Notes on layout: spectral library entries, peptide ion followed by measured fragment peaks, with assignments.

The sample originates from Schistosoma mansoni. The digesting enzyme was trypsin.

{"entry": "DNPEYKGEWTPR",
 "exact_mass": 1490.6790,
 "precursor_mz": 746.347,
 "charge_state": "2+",
 "mz_values": [110.0713,115.0871,129.1022,130.0863,136.0756,143.0449,147.1128,158.0923,169.0967,169.1333,175.1193,185.0557,195.0399,199.1075,202.0824,212.0663,212.1028,213.0505,218.1499,227.1023,230.0770,244.1288,255.1454,272.1717,292.1659,299.1349,310.1033,315.2039,327.1306,341.1451,362.1708,373.2180,390.1660,397.2078,411.1514,428.1779,439.1452,456.1726,506.3004,518.2616,541.2874,559.2985,581.2322,602.2103,688.3413,688.8331,701.3405,741.3901,765.3538,873.4570,983.3678,991.4513,1018.5059,1036.5194,1067.4814,1096.4521,1165.5698,1178.4568,1193.6035,1225.4868,1262.6163,1301.2854,1324.5562,1474.6665],
 "intensity_values": [12,2,23,2,5,3,4,1,5,1,6,8,2,17,2,3,2,5,2,51,26,2,10,17,12,2,1,4,7,4,2,8,12,2,2,5,7,13,2,6,2,25,1,3,11,2,2,2,1,63,5,3,3,100,2,3,27,4,2,3,75,2,3,5],
 "ann": ["","","","","imm. Y","","","y1-NH3","","","y1","","","int TP","a2","b2-H2O","int NP","b2-NH3","","int PE","b2","","y2-NH3","y2","int YK","a3","b3-NH3","","b3","int NPE","","y3","int PEY","","","a4","b4-NH3","b4","","int PEYK","y4-H2O","y4","","b5-NH3","y5","y11(2+)","","","","y7","","","y8-H2O","y8","","","y9","","","","y10","","",""]}
ID confidence: secure

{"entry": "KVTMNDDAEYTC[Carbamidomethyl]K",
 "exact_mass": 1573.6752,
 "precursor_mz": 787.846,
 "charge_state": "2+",
 "mz_values": [112.6034,129.1024,130.0859,133.0432,136.0756,147.1130,170.6178,173.0919,175.1191,183.1493,198.5676,204.8904,205.1008,228.1705,234.1452,238.6078,262.1291,283.2095,286.1772,307.1432,323.3278,323.6371,400.5352,408.1907,447.3918,452.8325,527.6298,560.3032,571.2556,609.9879,631.2695,639.3038,756.9117,771.3365,827.7864,886.3627,911.5234,918.3965,1001.3868,1004.4373,1044.0232,1115.4265,1176.8442,1347.5112,1468.7927,1597.2749,1602.0017,1602.2640],
 "intensity_values": [3,100,4,6,9,7,3,9,12,9,28,3,6,6,5,3,3,3,5,34,3,3,21,24,4,4,4,19,24,5,11,5,6,14,7,10,6,7,9,10,6,19,7,68,65,7,20,26],
 "ann": ["","y1-H2O","y1-NH3","imm. C(cam)","imm. Y","y1","","","","","","","","b2","","","","","","y2","","","","y3","","","","","y4","","","","","y6","","y7","","","y8","b9","","y9","","y11","","","",""]}
ID confidence: secure

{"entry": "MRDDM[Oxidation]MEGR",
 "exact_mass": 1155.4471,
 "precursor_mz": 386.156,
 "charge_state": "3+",
 "mz_values": [84.0450,84.0815,86.0970,99.7710,100.0509,102.0555,104.0532,110.0718,112.0874,115.0866,116.0709,129.1022,136.0756,147.1124,157.0970,159.0767,175.1191,198.5383,212.1032,215.1138,226.1188,230.1133,232.1403,244.1295,252.1340,259.1648,268.9541,269.1241,269.1615,271.1229,287.1351,288.1496,297.1545,315.1769,319.6392,326.1459,328.6446,340.1985,343.1722,344.1571,361.1826,362.9405,371.1679,395.9258,395.9599,403.1764,415.1918,446.2186,456.2033,492.2228,500.1906,502.2096,518.2023,601.2388,618.2678,626.2692,644.2811,653.9973,665.2370,709.3928,792.0710,982.2811,1098.7811,1105.0278],
 "intensity_values": [9,12,30,2,3,7,45,8,7,4,6,19,2,2,3,8,23,10,3,6,8,3,57,3,2,3,8,7,3,7,8,3,9,14,2,2,9,3,22,2,63,3,3,4,7,7,3,7,3,33,2,15,100,15,3,8,6,2,30,2,2,3,3,3],
 "ann": ["imm. E-H2O","","","","","imm. E","imm. M","","imm. R-NH3","","","","","","","","y1","","","y2-NH3","","","y2","","","","","","","b2-NH3","","b2","","","","","","","y3-H2O","y3-NH3","y3","","","","","b3","","","","y4","b4-H2O","","b4","b5-CH4SO","","","","","b5","","","","",""]}
ID confidence: secure

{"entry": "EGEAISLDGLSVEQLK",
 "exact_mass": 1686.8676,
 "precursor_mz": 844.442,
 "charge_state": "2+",
 "mz_values": [120.0798,129.1022,130.0500,130.0862,147.1128,157.1337,169.0606,185.1288,187.0714,201.0869,201.1234,258.1084,260.1969,270.1083,298.1033,316.1142,316.1504,323.1349,329.1937,341.1461,351.1293,355.1621,357.1781,359.1565,369.1402,370.2451,371.1924,371.2280,384.1766,387.1511,388.2559,393.3281,444.2098,454.2306,455.2122,456.1740,468.2466,472.2393,482.2245,486.2560,498.2194,499.2878,500.2346,517.2980,537.2681,541.2645,551.2473,555.2804,569.2565,616.3674,636.3364,654.3459,703.3983,816.4805,873.5047,988.5322,1042.5414,1101.6145,1170.6357,1188.6470,1301.7317,1372.7605,1573.1833,1573.4351],
 "intensity_values": [3,3,6,2,4,4,11,2,8,18,4,14,5,7,26,19,2,22,2,4,6,4,3,3,28,4,3,5,6,15,7,3,3,6,7,2,4,7,2,3,2,6,3,15,3,3,3,2,7,9,3,3,23,4,39,40,3,24,8,100,16,4,4,7],
 "ann": ["","y1-H2O","","y1-NH3","y1","int AI-CO","b2-H2O","int AI","b2","int EA","int IS","int EQ","y2","","b3-H2O","b3","int SLD","","","","","","int VEQ","a4","b4-H2O","y3-H2O","int EQL","y3-NH3","","b4","y3","","int SVEQ","","","","","a5","b5-H2O","y9-NH3(2+)","","y4-H2O","b5","y4","","","","","b6-H2O","y5","","","y6","y7","y8","y9","","y10","y11-H2O","y11","y12","y13","",""]}
ID confidence: secure